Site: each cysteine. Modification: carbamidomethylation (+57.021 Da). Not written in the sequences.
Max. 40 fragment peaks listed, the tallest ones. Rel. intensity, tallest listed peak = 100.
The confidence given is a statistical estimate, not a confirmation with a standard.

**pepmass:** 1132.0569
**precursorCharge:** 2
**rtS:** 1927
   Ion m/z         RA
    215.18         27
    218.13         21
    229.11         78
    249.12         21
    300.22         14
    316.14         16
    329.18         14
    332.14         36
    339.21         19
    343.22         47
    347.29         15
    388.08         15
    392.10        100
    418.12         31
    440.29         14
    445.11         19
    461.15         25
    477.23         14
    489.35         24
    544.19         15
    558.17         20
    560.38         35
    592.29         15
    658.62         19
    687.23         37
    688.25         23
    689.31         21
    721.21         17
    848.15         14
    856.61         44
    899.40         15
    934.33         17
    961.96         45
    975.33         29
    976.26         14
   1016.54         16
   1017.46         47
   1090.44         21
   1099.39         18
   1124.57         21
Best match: TIQPLPVHTNEVSCPEEGQK
Conf.: 90%
Modifications: only the fixed ones; Explained intensity: 19%; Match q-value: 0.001; Taxon: Bacillus subtilis; Residues whose order the peaks leave open: T1-I2, L5-V12, S13-C14, P15-E16, G18-K20
What each peak is: 343.22 b3; 687.23 y6; 332.14 y3; 215.18 b2; 461.15 y4; 934.33 y8; 440.29 b4

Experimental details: The sample was obtained from Bacillus subtilis subsp. subtilis NCIB 3610 = ATCC 6051 = DSM 10. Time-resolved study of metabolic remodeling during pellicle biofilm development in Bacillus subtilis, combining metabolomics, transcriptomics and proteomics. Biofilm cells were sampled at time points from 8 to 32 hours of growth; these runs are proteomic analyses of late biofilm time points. Experimental condition: strain: NCIB 3610; material: pellicle biofilm cells; time: 28 h. The protein sample was treated with trypsin for digestion. Frag. method: HCD. Fragment masses are of low resolution, good to about 0.5 m/z.